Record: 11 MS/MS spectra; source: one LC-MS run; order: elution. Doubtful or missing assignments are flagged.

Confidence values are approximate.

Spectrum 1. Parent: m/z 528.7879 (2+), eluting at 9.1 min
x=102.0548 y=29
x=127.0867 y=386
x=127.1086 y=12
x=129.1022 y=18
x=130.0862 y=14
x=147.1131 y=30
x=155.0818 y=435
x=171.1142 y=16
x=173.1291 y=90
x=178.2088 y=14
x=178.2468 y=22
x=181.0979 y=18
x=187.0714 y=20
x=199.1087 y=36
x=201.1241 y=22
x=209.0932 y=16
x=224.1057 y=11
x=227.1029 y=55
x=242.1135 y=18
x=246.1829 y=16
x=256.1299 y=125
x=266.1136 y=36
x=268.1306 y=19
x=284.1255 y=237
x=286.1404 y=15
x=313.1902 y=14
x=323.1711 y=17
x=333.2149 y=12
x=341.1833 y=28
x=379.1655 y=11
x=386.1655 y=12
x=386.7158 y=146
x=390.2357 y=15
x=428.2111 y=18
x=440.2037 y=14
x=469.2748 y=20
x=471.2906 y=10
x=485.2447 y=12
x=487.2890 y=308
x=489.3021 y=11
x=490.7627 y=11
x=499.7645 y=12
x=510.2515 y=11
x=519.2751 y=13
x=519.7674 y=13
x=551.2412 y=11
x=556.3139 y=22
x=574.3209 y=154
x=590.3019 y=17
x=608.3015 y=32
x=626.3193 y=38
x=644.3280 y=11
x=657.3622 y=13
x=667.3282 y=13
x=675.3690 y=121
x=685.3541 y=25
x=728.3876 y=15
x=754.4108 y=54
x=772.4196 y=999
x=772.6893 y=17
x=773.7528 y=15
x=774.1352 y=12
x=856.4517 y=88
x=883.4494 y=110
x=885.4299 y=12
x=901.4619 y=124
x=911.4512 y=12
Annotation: 173.1291 [a(2)], 856.4517 [y(8)], 147.1131 [y(1)], 102.0548 [Imm-E], 685.3541 [b(7)], 201.1241 [b(2)], 129.1022 [y(1)-H2O], 728.3876 [y(6)], 130.0862 [y(1)-NH3], 667.3282 [b(7)-H2O], 471.2906 [y(4)]
Top candidate: TVGAQEVQPK (confidence 0.90)
Explained intensity: 8% | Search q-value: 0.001 | Stretches of unproven order: T1-V2, G3-A4, Q5-E6, Q8-P9

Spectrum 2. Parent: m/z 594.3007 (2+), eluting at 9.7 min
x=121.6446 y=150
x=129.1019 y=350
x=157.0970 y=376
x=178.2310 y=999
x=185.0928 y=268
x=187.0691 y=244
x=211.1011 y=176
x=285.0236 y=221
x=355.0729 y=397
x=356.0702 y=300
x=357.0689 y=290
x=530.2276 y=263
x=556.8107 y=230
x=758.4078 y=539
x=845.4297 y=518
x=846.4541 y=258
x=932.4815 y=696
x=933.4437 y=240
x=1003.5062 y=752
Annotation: 1003.5062 [y(10)], 932.4815 [y(9)], 758.4078 [y(7)], 845.4297 [y(8)], 157.0970 [a(2)], 129.1019 [y(1)-H2O], 185.0928 [b(2)]
Top candidate: SPASSPNIASEK (confidence 0.90)
Explained intensity: 48% | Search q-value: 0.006 | Stretches of unproven order: S1-P2, P6-K12

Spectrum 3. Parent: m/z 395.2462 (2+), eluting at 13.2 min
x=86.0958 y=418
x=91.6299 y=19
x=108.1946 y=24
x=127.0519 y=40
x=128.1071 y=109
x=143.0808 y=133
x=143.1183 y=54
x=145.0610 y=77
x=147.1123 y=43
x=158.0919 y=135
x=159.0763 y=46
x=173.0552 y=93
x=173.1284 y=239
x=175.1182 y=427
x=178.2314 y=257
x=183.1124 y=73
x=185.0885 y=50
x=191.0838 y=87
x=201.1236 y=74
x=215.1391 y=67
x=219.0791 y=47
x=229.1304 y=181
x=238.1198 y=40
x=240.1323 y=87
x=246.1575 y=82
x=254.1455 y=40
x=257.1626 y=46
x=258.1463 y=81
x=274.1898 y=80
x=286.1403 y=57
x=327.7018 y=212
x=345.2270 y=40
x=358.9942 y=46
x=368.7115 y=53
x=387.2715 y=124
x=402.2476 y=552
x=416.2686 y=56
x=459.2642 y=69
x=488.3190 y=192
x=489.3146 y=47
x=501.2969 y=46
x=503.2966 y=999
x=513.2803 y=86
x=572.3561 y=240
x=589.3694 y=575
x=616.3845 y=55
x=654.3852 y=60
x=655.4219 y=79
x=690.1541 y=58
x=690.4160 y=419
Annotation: 589.3694 [y(5)], 175.1182 [y(1)], 690.4160 [y(6)], 86.0958 [Imm-L/I], 173.1284 [a(2)], 488.3190 [y(4)], 158.0919 [y(1)-NH3], 387.2715 [y(3)], 274.1898 [y(2)], 201.1236 [b(2)], 183.1124 [b(2)-H2O], 257.1626 [y(2)-NH3]
Top candidate: VTTTLVR (confidence 0.98)
Explained intensity: 39% | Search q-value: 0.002 | Stretches of unproven order: none

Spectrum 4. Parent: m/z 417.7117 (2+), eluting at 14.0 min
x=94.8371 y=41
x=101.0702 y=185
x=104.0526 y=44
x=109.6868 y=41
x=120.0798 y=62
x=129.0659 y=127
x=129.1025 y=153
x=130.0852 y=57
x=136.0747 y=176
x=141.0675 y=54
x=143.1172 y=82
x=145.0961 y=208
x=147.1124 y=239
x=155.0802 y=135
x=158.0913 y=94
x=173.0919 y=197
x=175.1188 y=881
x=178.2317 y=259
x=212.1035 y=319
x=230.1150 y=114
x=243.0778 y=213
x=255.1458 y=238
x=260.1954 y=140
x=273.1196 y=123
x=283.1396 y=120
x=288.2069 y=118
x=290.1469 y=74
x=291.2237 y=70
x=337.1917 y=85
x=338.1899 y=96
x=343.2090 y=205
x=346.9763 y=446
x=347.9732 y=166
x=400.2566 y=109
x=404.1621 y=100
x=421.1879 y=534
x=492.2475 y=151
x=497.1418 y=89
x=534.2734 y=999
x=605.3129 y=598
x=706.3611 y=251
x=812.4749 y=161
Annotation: 534.2734 [y(4)], 175.1188 [y(1)], 605.3129 [y(5)], 421.1879 [y(3)], 212.1035 [b(3)-H2O], 706.3611 [y(6)], 145.0961 [int(AT-CO)], 173.0919 [int(AT)], 101.0702 [a(2)], 129.0659 [b(2)], 273.1196 [y(2)-NH3], 283.1396 [b(4)-H2O], 230.1150 [b(3)], 404.1621 [y(3)-NH3], 158.0913 [y(1)-NH3], 290.1469 [y(2)], 104.0526 [Imm-M]
Top candidate: GATALMDR (confidence 0.99)
Explained intensity: 58% | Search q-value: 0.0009 | Stretches of unproven order: G1-A2

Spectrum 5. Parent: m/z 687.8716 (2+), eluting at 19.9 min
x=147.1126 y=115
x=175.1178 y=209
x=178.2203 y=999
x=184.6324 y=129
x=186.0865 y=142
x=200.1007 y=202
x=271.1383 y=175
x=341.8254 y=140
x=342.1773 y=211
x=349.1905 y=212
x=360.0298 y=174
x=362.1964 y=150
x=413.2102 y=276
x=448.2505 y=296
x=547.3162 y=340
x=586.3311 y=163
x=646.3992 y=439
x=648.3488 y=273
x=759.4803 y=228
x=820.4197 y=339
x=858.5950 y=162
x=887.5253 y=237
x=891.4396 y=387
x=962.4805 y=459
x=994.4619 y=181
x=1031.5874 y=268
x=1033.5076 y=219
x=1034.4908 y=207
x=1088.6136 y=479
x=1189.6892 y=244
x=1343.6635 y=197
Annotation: none made
Top candidate: unknown

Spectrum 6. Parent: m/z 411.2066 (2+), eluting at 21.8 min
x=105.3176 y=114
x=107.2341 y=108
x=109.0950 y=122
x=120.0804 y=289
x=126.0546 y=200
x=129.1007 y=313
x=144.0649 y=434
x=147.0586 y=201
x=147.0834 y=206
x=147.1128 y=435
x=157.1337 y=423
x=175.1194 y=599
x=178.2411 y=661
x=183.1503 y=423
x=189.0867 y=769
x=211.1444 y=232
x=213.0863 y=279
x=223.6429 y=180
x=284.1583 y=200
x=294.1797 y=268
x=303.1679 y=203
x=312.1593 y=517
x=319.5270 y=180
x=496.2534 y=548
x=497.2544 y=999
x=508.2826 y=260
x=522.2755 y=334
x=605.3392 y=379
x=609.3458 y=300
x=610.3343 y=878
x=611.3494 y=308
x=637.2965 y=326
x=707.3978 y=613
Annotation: none made
Top candidate: no peptide assigned

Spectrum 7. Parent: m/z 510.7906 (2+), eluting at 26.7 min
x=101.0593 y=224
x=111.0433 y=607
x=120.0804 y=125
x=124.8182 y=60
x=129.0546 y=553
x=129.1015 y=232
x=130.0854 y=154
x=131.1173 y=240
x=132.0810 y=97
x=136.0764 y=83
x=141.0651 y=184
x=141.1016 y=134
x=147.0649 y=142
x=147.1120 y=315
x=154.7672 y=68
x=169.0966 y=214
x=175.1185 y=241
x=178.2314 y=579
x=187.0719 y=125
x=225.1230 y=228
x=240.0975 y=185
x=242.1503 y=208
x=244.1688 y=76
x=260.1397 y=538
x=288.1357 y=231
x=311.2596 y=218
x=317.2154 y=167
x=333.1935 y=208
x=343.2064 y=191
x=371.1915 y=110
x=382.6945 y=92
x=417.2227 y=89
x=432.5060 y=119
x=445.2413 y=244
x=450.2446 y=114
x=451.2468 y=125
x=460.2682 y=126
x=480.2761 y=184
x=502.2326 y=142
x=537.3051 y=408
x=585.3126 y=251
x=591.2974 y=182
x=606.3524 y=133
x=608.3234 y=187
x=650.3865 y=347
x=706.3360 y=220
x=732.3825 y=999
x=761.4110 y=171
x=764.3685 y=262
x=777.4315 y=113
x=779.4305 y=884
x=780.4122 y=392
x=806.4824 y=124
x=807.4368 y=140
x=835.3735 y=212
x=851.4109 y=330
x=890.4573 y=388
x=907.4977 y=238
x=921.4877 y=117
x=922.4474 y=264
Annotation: 779.4305 [y(7)], 537.3051 [y(5)], 890.4573 [y(8)-NH3], 650.3865 [y(6)], 147.1120 [y(1)], 445.2413 [y(8)-H2O(2+)], 907.4977 [y(8)], 129.1015 [y(1)-H2O], 225.1230 [b(2)-NH3], 242.1503 [b(2)], 480.2761 [y(4)], 761.4110 [y(7)-H2O], 317.2154 [y(3)], 130.0854 [y(1)-NH3], 371.1915 [b(3)], 136.0764 [Imm-Y]
Top candidate: LQEIGYGIK (confidence 0.99)
Explained intensity: 30% | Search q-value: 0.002 | Stretches of unproven order: G7-I8

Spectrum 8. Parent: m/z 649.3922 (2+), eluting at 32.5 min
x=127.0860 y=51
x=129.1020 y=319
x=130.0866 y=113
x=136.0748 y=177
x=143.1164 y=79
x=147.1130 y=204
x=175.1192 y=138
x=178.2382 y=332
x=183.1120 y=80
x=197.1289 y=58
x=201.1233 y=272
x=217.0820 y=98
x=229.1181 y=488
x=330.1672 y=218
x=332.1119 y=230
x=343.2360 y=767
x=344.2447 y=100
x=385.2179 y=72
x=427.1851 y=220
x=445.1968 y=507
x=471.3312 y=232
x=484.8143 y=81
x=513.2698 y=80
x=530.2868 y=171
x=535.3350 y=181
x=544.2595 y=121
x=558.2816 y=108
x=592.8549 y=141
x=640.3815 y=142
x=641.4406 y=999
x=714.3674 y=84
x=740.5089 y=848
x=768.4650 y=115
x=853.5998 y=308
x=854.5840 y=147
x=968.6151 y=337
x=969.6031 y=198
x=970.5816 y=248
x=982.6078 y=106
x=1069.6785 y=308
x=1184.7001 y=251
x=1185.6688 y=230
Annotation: 641.4406 [y(6)], 740.5089 [y(7)], 343.2360 [y(3)], 445.1968 [b(4)], 229.1181 [b(2)], 968.6151 [y(9)], 129.1020 [y(1)-H2O], 853.5998 [y(8)], 1069.6785 [y(10)], 201.1233 [a(2)], 1184.7001 [y(11)], 471.3312 [y(4)], 332.1119 [int(DTD)], 427.1851 [b(4)-H2O], 330.1672 [b(3)], 147.1130 [y(1)], 535.3350 [y(10)(2+)], 530.2868 [a(5)], 640.3815 [precursor-H2O(2+)], 592.8549 [y(11)(2+)], 130.0866 [y(1)-NH3], 558.2816 [b(5)], 217.0820 [int(DT)], 714.3674 [b(7)], 484.8143 [y(9)(2+)], 197.1289 [int(PV)]
Top candidate: LDTDLVGLKPVK (confidence 0.99)
Explained intensity: 77% | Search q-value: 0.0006 | Stretches of unproven order: P10-V11

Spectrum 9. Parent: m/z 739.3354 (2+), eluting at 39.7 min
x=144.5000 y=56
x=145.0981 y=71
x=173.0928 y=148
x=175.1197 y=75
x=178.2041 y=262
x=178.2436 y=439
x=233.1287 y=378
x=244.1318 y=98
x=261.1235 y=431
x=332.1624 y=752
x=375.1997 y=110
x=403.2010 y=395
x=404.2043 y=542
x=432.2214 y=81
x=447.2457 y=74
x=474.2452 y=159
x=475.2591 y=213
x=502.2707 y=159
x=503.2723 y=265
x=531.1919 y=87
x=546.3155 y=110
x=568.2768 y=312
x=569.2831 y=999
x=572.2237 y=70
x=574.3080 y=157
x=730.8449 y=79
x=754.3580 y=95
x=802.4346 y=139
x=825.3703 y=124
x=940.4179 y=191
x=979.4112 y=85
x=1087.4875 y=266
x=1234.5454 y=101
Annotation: 1087.4875 [b(10)], 940.4179 [y(8)], 173.0928 [b(2)], 825.3703 [y(7)], 1234.5454 [y(10)], 244.1318 [b(3)], 175.1197 [y(1)], 145.0981 [a(2)]
Top candidate: TAAFFDAYEAESR (confidence 0.90)
Explained intensity: 14% | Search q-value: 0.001 | Stretches of unproven order: T1-A2, A7-A10, E11-S12

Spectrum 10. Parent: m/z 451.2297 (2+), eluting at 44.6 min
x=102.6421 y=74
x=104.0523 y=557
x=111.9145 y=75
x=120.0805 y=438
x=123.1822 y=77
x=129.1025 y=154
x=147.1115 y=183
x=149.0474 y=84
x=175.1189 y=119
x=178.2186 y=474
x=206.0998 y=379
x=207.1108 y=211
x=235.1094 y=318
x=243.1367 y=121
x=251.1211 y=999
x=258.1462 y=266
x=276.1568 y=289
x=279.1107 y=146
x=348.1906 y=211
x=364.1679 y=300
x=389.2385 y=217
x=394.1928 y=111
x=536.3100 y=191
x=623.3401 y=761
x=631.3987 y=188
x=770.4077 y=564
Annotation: 251.1211 [a(2)], 623.3401 [y(5)], 770.4077 [y(6)], 104.0523 [Imm-M], 120.0805 [Imm-F], 235.1094 [int(FS)], 276.1568 [y(2)], 258.1462 [y(2)-H2O], 389.2385 [y(3)], 207.1108 [int(FS-CO)], 348.1906 [int(SFL)], 536.3100 [y(4)], 147.1115 [y(1)], 129.1025 [y(1)-H2O], 279.1107 [b(2)]
Top candidate: MFSFLEK (confidence 0.99)
Explained intensity: 73% | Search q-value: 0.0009 | Stretches of unproven order: none

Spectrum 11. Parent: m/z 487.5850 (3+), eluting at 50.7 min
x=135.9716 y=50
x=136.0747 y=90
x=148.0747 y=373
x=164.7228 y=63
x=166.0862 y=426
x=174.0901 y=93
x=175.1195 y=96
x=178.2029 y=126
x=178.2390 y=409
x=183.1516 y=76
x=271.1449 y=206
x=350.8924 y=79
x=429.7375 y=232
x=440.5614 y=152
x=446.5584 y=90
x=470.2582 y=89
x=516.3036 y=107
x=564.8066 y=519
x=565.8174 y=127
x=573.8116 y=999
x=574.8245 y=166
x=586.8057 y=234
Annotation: none made
Top candidate: none found

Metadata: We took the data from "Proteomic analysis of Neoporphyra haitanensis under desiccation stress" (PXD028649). The sample was prepared from Pyropia haitanensis. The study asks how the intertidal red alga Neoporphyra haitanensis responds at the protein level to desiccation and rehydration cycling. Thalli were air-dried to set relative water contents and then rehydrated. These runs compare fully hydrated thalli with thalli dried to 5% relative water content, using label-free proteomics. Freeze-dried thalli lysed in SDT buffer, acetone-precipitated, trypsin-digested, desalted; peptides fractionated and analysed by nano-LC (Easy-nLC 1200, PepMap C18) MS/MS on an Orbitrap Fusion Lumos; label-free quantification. Conditions of this sample: material: thalli; treatment: hydrated (control). Peptides were generated by digestion with trypsin. Spectra from Orbitrap Fusion Lumos, fragmentation method HCD.